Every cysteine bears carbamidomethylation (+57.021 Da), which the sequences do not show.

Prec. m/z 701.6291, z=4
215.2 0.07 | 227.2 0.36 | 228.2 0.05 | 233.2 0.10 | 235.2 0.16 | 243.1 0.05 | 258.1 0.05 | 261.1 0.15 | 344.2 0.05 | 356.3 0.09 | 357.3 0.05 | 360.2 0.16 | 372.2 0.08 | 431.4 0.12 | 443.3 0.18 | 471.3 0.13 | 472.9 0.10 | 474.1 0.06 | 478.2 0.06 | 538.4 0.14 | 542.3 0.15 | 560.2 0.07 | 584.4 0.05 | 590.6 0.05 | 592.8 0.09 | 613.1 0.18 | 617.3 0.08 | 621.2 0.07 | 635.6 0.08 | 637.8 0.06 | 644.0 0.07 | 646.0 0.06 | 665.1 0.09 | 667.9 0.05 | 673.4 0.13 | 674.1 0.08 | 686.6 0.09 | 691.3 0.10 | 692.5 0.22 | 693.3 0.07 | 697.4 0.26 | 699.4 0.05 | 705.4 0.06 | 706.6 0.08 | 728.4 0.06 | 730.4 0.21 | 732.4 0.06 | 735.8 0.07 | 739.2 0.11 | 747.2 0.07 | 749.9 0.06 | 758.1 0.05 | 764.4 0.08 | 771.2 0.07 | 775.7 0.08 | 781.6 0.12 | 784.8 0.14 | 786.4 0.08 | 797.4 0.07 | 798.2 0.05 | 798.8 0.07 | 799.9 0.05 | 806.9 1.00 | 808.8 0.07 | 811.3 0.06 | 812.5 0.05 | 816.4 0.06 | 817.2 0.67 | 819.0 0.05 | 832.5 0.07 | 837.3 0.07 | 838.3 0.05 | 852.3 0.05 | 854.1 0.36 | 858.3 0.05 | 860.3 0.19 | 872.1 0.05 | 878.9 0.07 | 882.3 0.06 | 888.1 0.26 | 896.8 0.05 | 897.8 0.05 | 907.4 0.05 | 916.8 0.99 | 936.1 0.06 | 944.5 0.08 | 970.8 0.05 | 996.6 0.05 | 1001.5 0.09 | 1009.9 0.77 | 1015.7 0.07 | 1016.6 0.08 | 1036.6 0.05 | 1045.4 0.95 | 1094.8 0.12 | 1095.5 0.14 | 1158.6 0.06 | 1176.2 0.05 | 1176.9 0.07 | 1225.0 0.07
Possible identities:
#1 IIEPYVAWGYPNNKTIHDLLYKR (confidence 0.99)
Monoisotopic mass: 2802.4857 Da
Precursor error: +0.6 ppm
Cleavages seen: 13 of 22
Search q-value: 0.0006
Species: Caenorhabditis elegans
Precursor neutral mass: 2802.487 Da
Stretches of unproven order: N12-K14, T15-I16, H17-D18, L19-R23
Annotation: 692.5 y5, 944.5 y7, 472.9 y7²⁺, 1158.6 y9, 758.1 y12²⁺, 806.9 y13²⁺, 538.4 y13³⁺, 888.1 y14²⁺, 916.8 y15²⁺, 1009.9 y16²⁺, 673.4 y16³⁺, 1045.4 y17²⁺, 1094.8 y18²⁺, 730.4 y18³⁺, 1176.2 y19²⁺, 784.8 y19³⁺, 817.2 y20³⁺, 227.2 b2, 356.3 b3, 786.4 b7

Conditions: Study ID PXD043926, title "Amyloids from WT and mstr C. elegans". The specimen is from Caenorhabditis elegans. Young adult worms homogenized in NP-40 lysis buffer, Benzonase-treated; insoluble pellet washed, amyloids recovered in water washes and salted out with 200 mM NaCl; trypsin and chymotrypsin digestion; Orbitrap Fusion Lumos LC-MS/MS. Experimental condition: strain: N2; genotype: wild type; material: whole worms; time: young adult; extract: amyloid enrichment (water-recovered, NaCl-precipitated insoluble fraction). Proteins were proteolysed with trypsin. Spectra from Orbitrap Fusion Lumos, fragmentation method HCD. Expect fragment mass errors of up to 0.5 m/z.